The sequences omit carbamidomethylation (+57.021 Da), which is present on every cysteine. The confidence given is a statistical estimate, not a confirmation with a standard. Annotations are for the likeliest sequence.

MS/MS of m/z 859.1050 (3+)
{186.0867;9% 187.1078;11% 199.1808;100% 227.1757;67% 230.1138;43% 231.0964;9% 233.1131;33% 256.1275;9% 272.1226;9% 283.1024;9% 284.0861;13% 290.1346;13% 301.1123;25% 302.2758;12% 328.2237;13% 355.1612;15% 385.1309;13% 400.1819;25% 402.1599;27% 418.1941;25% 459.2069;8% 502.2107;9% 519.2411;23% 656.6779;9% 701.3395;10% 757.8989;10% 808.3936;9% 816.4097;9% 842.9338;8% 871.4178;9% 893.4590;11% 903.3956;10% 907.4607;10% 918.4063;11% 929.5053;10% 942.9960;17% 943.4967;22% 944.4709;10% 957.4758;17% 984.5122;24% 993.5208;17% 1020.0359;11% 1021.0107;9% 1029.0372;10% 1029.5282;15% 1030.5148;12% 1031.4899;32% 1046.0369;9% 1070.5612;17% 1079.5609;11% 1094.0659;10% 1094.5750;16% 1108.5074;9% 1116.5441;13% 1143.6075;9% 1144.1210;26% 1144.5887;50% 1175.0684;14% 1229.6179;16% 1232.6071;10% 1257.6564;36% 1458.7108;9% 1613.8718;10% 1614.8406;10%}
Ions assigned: 186.09 (QG internal); 199.18 (a2); 227.18 (b2); 230.11 (TQ internal); 231.10 (ET internal); 233.11 (y2); 272.12 (y3-H2O); 290.13 (y3); 301.11 (QGD internal); 328.22 (b3); 400.18 (y4-H2O); 402.16 (TQGD internal); 418.19 (y4); 459.21 (LTDE internal); 502.21 (y5-NH3); 519.24 (y5); 701.34 (b6); 757.90 (b13++); 903.40 (b8); 943.00 (b17++); 943.50 (b17++ 13C); 984.51 (b18-H2O++); 993.52 (b18++); 1020.04 (b19-H2O++); 1029.04 (b19++); 1031.49 (b9); 1070.56 (b20-H2O++); 1079.56 (b20++); 1175.07 (y22++); 1229.62 (b23++); 1257.66 (b11); 1613.87 (b14)
Shortlist:
- ILTDEESDKILKEVAAETATQGDV (high)
Monoisotopic mass: 2574.2912 Da | Precursor error: +0.8 ppm | Share of listed intensity explained: 64% | Protein match: Proteasome subunit alpha type (Esi_0056_0116, D8LQ20) | Residues: 226-249 | Taxon: Ectocarpus siliculosus | Measured neutral mass: 2574.293 Da

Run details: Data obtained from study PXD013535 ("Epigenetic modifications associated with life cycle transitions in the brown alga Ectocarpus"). This one is from Ectocarpus siliculosus. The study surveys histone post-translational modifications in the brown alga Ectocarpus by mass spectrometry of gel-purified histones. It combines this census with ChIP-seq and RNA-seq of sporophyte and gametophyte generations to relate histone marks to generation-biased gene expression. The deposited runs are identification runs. Experimental condition: strain: Ec32; material: histones from isolated nuclei; extract: acid-extracted histones, SDS-PAGE gel band, protease digest. The proteins underwent trypsin digestion. Measured on Q Exactive HF-X (HCD).